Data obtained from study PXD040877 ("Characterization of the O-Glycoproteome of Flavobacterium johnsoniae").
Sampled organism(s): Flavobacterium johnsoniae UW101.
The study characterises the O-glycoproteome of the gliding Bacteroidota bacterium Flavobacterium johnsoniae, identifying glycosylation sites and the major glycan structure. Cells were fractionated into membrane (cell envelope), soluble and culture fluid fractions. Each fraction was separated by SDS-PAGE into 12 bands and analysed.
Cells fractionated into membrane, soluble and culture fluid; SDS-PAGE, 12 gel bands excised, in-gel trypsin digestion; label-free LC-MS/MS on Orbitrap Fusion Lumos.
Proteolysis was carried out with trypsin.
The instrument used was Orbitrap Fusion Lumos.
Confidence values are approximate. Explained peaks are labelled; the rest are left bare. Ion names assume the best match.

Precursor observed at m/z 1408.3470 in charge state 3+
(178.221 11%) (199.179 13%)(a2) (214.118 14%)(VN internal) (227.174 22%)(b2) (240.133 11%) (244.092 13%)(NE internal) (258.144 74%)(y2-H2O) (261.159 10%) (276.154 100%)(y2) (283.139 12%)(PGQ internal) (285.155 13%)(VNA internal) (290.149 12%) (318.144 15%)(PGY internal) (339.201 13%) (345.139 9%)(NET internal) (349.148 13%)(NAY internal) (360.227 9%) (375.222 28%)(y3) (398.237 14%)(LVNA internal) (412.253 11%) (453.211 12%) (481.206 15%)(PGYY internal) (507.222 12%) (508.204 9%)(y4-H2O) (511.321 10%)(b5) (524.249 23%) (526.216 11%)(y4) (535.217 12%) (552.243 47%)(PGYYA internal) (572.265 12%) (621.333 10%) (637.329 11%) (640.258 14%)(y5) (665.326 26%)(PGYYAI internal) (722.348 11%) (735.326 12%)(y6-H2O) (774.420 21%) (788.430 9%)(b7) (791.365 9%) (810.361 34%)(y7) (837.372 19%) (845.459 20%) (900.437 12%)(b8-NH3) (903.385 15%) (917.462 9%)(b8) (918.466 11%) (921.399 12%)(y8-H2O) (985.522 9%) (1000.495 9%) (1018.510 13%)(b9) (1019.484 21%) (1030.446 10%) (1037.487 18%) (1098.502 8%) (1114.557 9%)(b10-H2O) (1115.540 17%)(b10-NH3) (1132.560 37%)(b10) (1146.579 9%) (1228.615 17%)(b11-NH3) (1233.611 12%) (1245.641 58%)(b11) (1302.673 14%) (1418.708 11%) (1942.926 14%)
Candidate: ILVNAYNETNIPGYYAIGDVTPGQALAHVASAEGINC[Trioxidation]VEK (confidence 40%)
Observed mass: 4222.019 Da